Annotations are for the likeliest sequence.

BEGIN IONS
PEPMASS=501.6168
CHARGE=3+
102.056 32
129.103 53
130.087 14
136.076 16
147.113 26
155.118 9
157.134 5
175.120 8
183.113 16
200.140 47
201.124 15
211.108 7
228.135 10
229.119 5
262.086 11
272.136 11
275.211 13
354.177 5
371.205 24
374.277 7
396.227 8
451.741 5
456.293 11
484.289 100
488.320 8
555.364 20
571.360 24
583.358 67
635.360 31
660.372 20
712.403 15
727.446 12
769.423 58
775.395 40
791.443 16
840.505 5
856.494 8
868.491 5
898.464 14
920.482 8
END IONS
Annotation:
ion	m/z
b4	484.289
b5	583.358
b7	769.423
y1-H2O	129.103
Imm-E	102.056
y5	635.360
y1	147.113
b3	371.205
y5-CH4SO	571.360
a5	555.364
y7	791.443
b6	712.403
internal VE-CO	201.124
y1-NH3	130.087
y2	275.211
y7-CH4SO	727.446
a4	456.293
internal NM[Oxidation]	262.086
b2	272.136
y8	920.482
y8-CH4SO	856.494
y7^2+	396.227
y3	374.277
internal VE-H2O	211.108
b8	868.491
b3-NH3	354.177
internal VE	229.119
y8-H2O^2+	451.741
Rank 1: DRVLVEGVNM[Oxidation]VKK (0.99)
Monoisotopic mass: 1501.8286 Da | Precursor mass error: -0.1 ppm | Share of listed intensity explained: 76% | Backbone bonds with an ion: 10 of 12 | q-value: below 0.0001 | Taxon: Bacillus subtilis | Neutral mass: 1501.829 Da

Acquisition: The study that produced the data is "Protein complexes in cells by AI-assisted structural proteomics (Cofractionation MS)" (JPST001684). The sample was sourced from Bacillus subtilis subsp. subtilis str. 168. Sample conditions: strain: 168. Protease for the digest: trypsin. Recorded on Q Exactive.